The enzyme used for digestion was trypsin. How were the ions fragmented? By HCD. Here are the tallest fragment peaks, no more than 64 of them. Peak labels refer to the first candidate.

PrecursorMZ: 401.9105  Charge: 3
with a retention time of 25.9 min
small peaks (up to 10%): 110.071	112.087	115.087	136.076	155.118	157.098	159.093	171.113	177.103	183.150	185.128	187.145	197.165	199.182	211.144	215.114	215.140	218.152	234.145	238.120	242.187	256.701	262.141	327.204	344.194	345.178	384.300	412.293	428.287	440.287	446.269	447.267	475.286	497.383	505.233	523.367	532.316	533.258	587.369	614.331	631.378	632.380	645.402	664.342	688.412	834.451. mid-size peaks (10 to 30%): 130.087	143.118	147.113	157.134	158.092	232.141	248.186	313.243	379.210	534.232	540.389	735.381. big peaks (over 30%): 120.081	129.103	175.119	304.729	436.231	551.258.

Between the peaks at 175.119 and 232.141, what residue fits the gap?
Subtraction gives 57.022, which matches the residue mass of glycine (G) (57.021).

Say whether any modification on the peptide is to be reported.
Yes, the peptide is modified: deamidation on N7.

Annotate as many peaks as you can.
y1 175.119
y2 232.141
y3 379.210
y4 436.231
y5 551.258
y6 664.342
y8 834.451
b2 242.187
b5 540.389
y1-NH3 158.092
y2-NH3 215.114
y5-NH3 534.232
b5-NH3 523.367
internal IG-CO 143.118
internal IG 171.113
internal IKIG 412.293
immonium R-NH3 112.087
immonium F 120.081

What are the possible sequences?
  KIKIGIN[Deamidated]GFGR, firm, 99%

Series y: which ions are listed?
y1, y2, y3, y4, y5, y6 and y8.

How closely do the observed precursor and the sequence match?
The calculated m/z equals 401.9118; accordingly, the error equals -3.2 ppm.

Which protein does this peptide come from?
Glyceraldehyde-3-phosphate dehydrogenase (LOC100415882, A0A3B6RKE8), residues 3 to 13; the same sequence is also encoded elsewhere (other genes: 3).

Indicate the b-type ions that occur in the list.
b2 and b5.